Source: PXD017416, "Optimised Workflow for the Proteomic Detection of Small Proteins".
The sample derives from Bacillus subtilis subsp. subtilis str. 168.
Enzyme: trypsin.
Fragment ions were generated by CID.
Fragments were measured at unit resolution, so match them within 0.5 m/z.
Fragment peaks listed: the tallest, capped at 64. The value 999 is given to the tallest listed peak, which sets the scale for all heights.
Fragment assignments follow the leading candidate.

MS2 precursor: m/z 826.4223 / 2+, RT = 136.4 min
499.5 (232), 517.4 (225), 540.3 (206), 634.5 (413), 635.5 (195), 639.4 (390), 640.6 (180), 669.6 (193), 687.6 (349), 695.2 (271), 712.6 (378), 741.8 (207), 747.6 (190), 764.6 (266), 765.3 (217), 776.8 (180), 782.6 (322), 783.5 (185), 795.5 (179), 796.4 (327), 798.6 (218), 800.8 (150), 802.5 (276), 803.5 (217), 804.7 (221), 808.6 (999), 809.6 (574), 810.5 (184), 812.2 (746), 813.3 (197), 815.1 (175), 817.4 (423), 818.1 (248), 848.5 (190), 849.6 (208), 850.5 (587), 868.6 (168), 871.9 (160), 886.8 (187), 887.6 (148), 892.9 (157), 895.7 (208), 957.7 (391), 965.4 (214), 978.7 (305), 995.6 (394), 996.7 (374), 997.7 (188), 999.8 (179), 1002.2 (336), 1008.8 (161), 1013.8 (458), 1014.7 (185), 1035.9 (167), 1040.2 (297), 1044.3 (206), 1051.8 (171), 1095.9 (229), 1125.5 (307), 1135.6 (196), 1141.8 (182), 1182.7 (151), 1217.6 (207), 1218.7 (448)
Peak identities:
ion	m/z
y4	517.4
b5	540.3
b6	639.4
b6 iso1	640.6
y6-H2O	669.6
y6	687.6
b7	802.5
parent-H2O++	817.4
y7	850.5
b8	965.4
y8	1013.8
y8 iso1	1014.7
b10	1135.6
Proposed peptides:
* [Gln->pyro-Glu]-QIEADVYYGIQTLR (confidence 0.90)
Formula: C75H114N18O24
Calculated mass: 1650.8253 Da
Mass error: +2.8 ppm
Matched intensity: 22%
Backbone bonds with an ion: 5 of 13
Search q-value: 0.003
Organism: Bacillus subtilis